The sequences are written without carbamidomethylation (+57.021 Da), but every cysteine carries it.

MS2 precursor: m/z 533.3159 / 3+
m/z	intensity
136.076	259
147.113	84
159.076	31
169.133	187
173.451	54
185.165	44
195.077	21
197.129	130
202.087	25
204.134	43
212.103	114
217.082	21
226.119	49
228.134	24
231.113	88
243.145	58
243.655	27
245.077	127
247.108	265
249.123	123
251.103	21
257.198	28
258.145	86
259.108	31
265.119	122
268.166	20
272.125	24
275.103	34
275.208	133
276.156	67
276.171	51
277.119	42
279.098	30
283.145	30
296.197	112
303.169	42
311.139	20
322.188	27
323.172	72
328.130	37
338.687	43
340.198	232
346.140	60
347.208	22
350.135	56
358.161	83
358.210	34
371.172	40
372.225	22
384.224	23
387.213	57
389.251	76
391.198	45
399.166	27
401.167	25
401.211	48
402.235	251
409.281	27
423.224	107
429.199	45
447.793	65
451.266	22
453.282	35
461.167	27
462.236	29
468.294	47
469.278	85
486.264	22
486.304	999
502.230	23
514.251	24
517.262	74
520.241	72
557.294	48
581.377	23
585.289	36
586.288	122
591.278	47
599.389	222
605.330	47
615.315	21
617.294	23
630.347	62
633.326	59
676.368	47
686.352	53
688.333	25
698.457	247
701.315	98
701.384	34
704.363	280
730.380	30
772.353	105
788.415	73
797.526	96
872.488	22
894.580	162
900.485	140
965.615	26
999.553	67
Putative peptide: FKDEIAPVVIPNKK, secure, 99%
Theoretical neutral mass: 1596.9239 Da | Precursor mass error: +1.2 ppm | Explained intensity: 49% | Bond coverage: 12 of 13 | Neutral mass: 1596.926 Da
Ions assigned:
y1	147.113
y2	275.208
y3	389.251
y4	486.304
y4^2	243.655
y5	599.389
y6	698.457
y7	797.526
y8	894.580
y8^2	447.793
y9	965.615
b2	276.171
b3	391.198
b4	520.241
b5	633.326
b6	704.363
b7^2	401.211
b8	900.485
b9	999.553
y2-18	257.198
y3-17	372.225
y4-18	468.294
y4-17	469.278
b4-18	502.230
b5-18	615.315
b6-18	686.352
a5	605.330
a6	676.368
a8	872.488
internal-APV	268.166
internal-PVV	296.197
internal-PNK	340.198
internal-DEI	358.161
internal-PVVI	409.281
internal-DEIA	429.199
internal-IPNK	453.282
Looks chimeric with: EFSALDPTGK [z=2] - y2 204.134, b2 277.119, y4 402.235, y5 517.262, y6 630.347, y7 701.384, y8 788.415

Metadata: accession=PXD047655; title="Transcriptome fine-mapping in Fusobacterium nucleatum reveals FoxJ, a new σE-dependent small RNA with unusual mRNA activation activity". Material from Fusobacterium nucleatum subsp. nucleatum ATCC 23726 was analysed. Experimental condition: strain: ATCC 23726; material: cells; genome: NZ_CP028109.1. Protein digestion was performed with trypsin. These are HCD spectra acquired on Orbitrap Fusion.